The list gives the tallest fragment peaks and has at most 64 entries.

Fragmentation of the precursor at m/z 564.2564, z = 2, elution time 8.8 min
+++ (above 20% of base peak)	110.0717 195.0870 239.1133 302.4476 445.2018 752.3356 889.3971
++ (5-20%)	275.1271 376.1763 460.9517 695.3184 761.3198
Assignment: THHGPEYMR (0.80); none of these (0.20)
Ions assigned: 695.3184 y5, 752.3356 y6, 889.3971 y7, 445.2018 y7^2, 239.1133 b2, 376.1763 b3, 195.0870 int(HG), 275.1271 int(HH), 110.0717 Imm-H

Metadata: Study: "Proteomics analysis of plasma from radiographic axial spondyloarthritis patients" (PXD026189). Species of origin: Homo sapiens. Experimental condition: material: depleted plasma; treatment: adalimumab; clinical group: axial spondyloarthritis, non-responder. The enzyme used for digestion was trypsin. For these measurements the instrument was Q Exactive HF.